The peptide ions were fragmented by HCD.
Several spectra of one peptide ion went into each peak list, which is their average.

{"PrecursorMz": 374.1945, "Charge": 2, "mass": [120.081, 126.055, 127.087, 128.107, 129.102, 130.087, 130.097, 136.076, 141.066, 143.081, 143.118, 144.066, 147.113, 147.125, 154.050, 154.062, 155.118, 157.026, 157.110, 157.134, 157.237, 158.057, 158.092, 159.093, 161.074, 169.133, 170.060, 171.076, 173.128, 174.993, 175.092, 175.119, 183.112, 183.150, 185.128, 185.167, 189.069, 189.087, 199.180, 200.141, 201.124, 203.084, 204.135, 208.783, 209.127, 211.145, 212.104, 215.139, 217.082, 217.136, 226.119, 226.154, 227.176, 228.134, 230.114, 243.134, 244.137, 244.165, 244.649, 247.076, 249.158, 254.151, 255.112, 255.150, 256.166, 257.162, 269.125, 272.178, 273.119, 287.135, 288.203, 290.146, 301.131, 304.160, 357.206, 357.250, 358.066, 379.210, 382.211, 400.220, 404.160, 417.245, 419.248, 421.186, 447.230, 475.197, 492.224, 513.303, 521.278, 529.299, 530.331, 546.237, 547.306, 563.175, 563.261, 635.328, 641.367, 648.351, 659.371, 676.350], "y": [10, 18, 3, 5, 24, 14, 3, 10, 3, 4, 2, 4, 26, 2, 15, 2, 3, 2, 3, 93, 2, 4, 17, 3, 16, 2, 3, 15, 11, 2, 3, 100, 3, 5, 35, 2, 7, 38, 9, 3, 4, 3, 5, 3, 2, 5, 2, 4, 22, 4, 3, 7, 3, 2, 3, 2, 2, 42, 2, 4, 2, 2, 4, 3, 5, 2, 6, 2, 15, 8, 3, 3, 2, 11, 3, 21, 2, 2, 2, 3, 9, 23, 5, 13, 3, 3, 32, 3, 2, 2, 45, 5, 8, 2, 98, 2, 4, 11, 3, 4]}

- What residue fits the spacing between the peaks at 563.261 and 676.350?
  Gap 113.089: leucine or isoleucine (L/I), residue mass 113.084.

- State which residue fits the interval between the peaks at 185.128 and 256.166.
  Peak-to-peak difference 71.038; matches alanine (A), residue mass 71.037.

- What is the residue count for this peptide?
  A total of 7 residues.

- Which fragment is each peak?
  143.081 (internal-AA); 157.110 (y1-H2O); 157.134 (a2); 158.092 (y1-NH3); 159.093 (y1-NH3 M+1); 175.092 (internal-AM-CO); 175.119 (y1); 185.128 (b2); 203.084 (internal-AM); 247.076 (internal-MD); 256.166 (b3); 273.119 (y2-NH3); 290.146 (y2); 404.160 (y3-NH3); 421.186 (y3); 475.197 (y4-NH3); 492.224 (y4); 546.237 (y5-NH3); 563.261 (y5); 676.350 (y6)

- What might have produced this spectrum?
  ALAAMDR, probability 0.99